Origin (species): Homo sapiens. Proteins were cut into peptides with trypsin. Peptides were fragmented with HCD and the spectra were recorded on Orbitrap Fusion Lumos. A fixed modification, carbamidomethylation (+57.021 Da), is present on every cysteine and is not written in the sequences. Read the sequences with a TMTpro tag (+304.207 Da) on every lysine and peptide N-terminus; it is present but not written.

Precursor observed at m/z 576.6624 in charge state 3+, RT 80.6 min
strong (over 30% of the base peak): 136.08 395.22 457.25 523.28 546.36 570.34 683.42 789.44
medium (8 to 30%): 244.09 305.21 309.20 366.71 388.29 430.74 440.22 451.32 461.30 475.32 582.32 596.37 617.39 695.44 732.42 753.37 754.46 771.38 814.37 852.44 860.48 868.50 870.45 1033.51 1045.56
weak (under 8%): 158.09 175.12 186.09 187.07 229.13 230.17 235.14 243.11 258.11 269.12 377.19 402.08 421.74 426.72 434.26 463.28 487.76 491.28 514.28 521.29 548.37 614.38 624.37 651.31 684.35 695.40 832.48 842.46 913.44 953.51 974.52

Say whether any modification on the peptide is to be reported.
Negative.

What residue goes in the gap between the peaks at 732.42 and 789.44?
For a gap of 57.02, the match is glycine (G), with residue mass 57.02.

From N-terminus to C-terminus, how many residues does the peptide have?
It has 15 residues.

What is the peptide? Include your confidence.
GIAADGANALLPANR
Estimated confidence: secure, 99%

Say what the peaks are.
175.12 (y1) | 457.25 (y4) | 229.13 (y4^2+) | 570.34 (y5) | 683.42 (y6) | 754.46 (y7) | 868.50 (y8) | 475.32 (b2) | 546.36 (b3) | 617.39 (b4) | 732.42 (b5) | 789.44 (b6) | 860.48 (b7) | 974.52 (b8) | 1045.56 (b9) | 158.09 (y1-NH3) | 440.22 (y4-NH3) | 842.46 (b7-H2O) | 832.48 (a7) | 186.09 (int(AN)) | 187.07 (int(AD)) | 243.11 (int(GAN)) | 244.09 (int(ADG)) | 258.11 (int(AAD)) | 305.21 (whole tag)

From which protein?
RNA polymerase II-associated protein 3 (RPAP3, Q9H6T3), residues 308 to 322.